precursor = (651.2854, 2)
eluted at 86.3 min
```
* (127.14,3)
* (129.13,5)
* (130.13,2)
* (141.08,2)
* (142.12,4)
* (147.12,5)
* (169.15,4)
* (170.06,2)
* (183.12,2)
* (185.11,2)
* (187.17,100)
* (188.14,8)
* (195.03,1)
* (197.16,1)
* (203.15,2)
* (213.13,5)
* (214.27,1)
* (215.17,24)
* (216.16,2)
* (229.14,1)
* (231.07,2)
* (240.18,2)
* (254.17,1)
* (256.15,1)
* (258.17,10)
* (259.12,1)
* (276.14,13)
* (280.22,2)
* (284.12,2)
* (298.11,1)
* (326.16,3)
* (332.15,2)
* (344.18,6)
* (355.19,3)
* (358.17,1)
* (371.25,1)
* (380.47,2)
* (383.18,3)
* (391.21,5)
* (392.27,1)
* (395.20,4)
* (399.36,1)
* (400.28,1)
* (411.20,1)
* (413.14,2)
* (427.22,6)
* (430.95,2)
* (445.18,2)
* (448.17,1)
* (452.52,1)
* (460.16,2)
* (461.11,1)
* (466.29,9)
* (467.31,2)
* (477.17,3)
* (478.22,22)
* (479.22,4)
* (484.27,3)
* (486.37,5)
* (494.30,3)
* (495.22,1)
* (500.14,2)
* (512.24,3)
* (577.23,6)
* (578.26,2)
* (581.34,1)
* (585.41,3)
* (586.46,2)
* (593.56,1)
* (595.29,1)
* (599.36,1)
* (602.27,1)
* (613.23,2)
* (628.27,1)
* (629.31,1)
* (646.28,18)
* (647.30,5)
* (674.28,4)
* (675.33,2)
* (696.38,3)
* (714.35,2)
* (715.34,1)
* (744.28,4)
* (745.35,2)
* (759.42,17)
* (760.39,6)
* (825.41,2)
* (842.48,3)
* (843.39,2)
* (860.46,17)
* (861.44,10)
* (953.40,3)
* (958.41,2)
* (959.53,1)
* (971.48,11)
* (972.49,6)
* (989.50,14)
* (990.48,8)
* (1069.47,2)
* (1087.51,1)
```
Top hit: DVETLS(ph)VSDEK
Conf.: secure
Molecular formula: C50H85N12O26P
Calculated monoisotopic mass: 1300.5436 Da
Precursor mass error: +9.7 ppm
Intensity explained: 64%
Cleavages seen: 9 of 10
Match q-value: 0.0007
Protein match: Probable transporter SEO1 (SEO1, P39709)
Residues: 583-593
Peak annotations: 187.17 = a2, 215.17 = b2, 478.22 = y4, 646.28 = y6-98, 860.46 = y8-98, 759.42 = y7-98, 989.50 = y9-98, 276.14 = y2, 258.17 = y2-18, 861.44 = y8-98+i, 990.48 = y9-98+i, 577.23 = y5, 760.39 = y7-98+i, 427.22 = b4-18, 344.18 = b3, 391.21 = y3, 647.30 = y6-98+i, 147.12 = y1, 129.13 = y1-18, 479.22 = y4+i, 744.28 = y6, 326.16 = b3-18, 578.26 = y5+i, 445.18 = b4, 745.35 = y6+i, 392.27 = y3+i

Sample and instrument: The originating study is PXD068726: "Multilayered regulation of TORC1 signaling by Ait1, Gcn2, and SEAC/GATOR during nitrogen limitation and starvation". Sample source (organism): Saccharomyces cerevisiae. The study examines how the TORC1 regulators Ait1, Gcn2 and SEAC/GATOR tune TORC1 signalling in budding yeast as cells shift from glutamine to proline medium and then to complete nitrogen starvation. Phosphoproteomics, with total protein measured from the enrichment flow-through, is compared across mutant strains and nitrogen conditions. The sample was digested using trypsin. The measurements were made on Orbitrap Fusion Lumos. Fragment m/z values are accurate only to about 0.5.